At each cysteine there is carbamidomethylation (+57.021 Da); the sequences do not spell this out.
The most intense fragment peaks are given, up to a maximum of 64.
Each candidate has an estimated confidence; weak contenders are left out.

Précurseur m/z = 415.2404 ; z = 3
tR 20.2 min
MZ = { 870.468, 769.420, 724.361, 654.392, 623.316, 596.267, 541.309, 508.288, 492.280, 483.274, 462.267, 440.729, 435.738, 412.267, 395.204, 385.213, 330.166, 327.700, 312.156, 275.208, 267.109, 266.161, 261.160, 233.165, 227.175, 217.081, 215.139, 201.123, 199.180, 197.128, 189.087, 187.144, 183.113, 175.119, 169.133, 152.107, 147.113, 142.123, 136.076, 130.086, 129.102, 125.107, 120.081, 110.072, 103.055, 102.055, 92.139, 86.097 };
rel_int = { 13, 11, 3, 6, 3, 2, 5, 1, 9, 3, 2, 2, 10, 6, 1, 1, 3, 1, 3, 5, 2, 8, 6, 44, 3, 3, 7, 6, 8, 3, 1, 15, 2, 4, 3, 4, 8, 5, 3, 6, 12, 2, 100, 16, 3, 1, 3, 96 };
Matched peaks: 86.097 [immonium L/I], 102.055 [immonium E], 110.072 [immonium H], 120.081 [immonium F], 129.102 [y(1)-H2O], 130.086 [y(1)-NH3], 147.113 [y(1)], 187.144 [int. LT-CO], 189.087 [int. TD-CO], 197.128 [int. LT-H2O], 199.180 [int. IL-CO], 215.139 [int. LT], 217.081 [int. TD], 227.175 [int. IL], 233.165 [a(2)], 261.160 [b(2)], 266.161 [int. HK], 267.109 [int. EH], 275.208 [y(2)], 312.156 [int. LTD-H2O], 327.700 [y(5)++], 330.166 [int. LTD], 385.213 [y(6)++], 395.204 [int. EHK], 412.267 [y(3)], 435.738 [y(7)++], 483.274 [y(8)-H2O++], 492.280 [y(8)++], 508.288 [int. IEHK], 541.309 [y(4)], 654.392 [y(5)], 769.420 [y(6)], 870.468 [y(7)]
Peptide matches:
1. FILTDIEHKK 99%
Formula: C58H94N14O16 | Theoretical neutral mass: 1242.6972 Da | Precursor error: +1.7 ppm | Explained intensity: 90% | Bond coverage: 8 of 9 | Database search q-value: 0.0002 | Protein: Ribonuclease 3 (rnc, C7GEW3) | Residues: 144-153 | Protein's organism: Roseburia intestinalis | Observed mass: 1242.699 Da | Order not fixed by the main ion series: F1-I2

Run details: Derived from Roseburia intestinalis L1-82. Experimental condition: strain: L1-82; genome: PRJNA30005; medium: YCFA with 0.5% acetylated galactoglucomannan; time: mid-exponential phase. Enzyme: trypsin. MS2 spectra: HCD, acquired on Q Exactive.